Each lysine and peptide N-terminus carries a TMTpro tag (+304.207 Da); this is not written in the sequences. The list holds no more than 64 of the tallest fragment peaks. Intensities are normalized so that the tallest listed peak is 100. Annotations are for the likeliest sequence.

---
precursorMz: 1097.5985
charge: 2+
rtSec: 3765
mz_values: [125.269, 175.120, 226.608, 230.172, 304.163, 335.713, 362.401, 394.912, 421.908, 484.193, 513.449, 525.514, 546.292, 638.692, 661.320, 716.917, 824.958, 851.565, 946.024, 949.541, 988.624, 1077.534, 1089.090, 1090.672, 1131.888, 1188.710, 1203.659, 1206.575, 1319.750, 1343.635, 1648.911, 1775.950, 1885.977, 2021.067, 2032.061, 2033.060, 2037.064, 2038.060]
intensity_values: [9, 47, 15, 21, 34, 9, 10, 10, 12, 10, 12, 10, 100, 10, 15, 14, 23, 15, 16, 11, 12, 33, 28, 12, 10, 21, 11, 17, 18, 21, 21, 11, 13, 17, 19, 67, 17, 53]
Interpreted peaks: 175.120 = y1, 304.163 = y2, 546.292 = y4, 661.320 = y5, 1077.534 = y9, 1206.575 = y10, 1343.635 = y11, 1775.950 = y12, 851.565 = b2, 988.624 = b3, 1188.710 = b5, 1319.750 = b6, 716.917 = b7^2, 1648.911 = b9, 824.958 = b9^2, 946.024 = b11^2, 1089.090 = prec-NH3^2
Proposed sequence: NKHEAMITDLEER (0.99)
Modifications: only the fixed ones
Formula: C81[13C]14H158N22[15N]4O30S
Calculated monoisotopic mass: 2193.1709 Da
Source protein: Myosin-9 (Myh9, Q8VDD5)
Residues: 1023-1035
Species: Mus musculus
Precursor neutral mass: 2193.182 Da
Order not fixed by the main ion series: L10-E11

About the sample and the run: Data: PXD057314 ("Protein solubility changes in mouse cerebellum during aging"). Sample from Mus musculus. Digestion enzyme: trypsin. Instrument: Orbitrap Exploris 480; fragmentation: HCD.